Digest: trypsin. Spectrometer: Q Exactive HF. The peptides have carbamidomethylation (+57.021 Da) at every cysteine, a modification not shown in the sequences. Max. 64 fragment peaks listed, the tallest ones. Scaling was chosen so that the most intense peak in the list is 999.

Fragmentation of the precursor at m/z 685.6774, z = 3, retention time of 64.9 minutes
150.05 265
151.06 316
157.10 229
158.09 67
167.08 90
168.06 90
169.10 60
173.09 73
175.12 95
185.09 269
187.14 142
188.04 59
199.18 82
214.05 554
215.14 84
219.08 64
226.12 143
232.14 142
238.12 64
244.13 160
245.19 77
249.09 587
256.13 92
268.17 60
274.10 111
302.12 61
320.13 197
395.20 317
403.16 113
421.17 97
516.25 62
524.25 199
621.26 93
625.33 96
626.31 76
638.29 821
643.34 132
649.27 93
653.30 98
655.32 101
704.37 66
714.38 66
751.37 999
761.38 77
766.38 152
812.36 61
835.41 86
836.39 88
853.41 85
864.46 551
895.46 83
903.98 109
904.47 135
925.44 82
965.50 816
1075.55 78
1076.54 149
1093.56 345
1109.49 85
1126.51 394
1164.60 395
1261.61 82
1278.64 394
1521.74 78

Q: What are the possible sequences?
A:
- TM(+15.99)ATIDKNAQTLLNEYGR (almost certain)

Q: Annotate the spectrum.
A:
mz,ion
175.12,y_1
232.14,y_2
395.20,y_3
524.25,y_4
638.29,y_5
751.37,y_6
864.46,y_7
965.50,y_8
1093.56,y_9
1164.60,y_10
1278.64,y_11
249.09,b_2
320.13,b_3
421.17,b_4
158.09,y_1-NH3
621.26,y_5-NH3
1075.55,y_9-H2O
1076.54,y_9-NH3
1261.61,y_11-NH3
895.46,y_16-NH3^2+
185.09,b_2-CH4SO
256.13,b_3-CH4SO
302.12,b_3-H2O
403.16,b_4-H2O
516.25,b_5-H2O
173.09,internal-AT
187.14,internal-TI-CO
215.14,internal-TI
219.08,internal-M(+15.99)A
244.13,internal-DK

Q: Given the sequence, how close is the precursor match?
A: Calculated m/z 685.6774 implies an error of +0.1 ppm.